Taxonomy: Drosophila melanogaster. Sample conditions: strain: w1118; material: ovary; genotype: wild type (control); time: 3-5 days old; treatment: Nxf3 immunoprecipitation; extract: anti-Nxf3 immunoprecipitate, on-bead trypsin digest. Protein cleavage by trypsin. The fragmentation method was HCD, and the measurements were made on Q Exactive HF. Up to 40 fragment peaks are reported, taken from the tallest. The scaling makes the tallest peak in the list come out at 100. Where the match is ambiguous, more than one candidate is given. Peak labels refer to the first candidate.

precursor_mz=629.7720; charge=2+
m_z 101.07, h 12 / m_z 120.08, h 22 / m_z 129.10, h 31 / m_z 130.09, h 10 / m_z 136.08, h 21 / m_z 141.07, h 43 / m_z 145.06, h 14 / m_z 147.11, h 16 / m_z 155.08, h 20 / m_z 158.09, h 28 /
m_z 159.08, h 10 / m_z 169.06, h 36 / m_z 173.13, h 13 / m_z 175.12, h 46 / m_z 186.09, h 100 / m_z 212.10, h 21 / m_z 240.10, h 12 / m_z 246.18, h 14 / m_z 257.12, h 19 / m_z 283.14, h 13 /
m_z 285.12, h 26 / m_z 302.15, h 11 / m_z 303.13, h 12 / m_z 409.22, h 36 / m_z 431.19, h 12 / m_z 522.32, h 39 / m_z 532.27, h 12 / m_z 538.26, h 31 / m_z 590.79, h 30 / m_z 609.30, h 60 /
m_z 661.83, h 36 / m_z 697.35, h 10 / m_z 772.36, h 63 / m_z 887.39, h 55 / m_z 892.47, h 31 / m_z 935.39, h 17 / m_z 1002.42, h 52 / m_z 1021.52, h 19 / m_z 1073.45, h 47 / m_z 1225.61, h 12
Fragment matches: b2+ 186.09, y6+ 772.36, y5+ 609.30, y7+ 887.39, y8+ 1002.42, y9+ 1073.45, y1+ 175.12, b2-NH3+ 169.06, y3+ 409.22, y4+ 538.26, a2+ 158.09, imm F 120.08, imm Y 136.08, b3+ 257.12, b3-NH3+ 240.10
Suggested sequence: ANADDYAESFR
Probability: 0.99
Competing matches: none close
Modified residues: none
Monoisotopic mass: 1257.5262 Da
Error: +2.6 ppm
Share of listed intensity explained: 56%
Cleavages seen: 8 of 10
Source protein: Tripeptidyl-peptidase 2 (TppII, Q9V6K1)
Residues: 1188-1198
Organism: Drosophila melanogaster
Residues the ladder does not order: A1-N2, S9-F10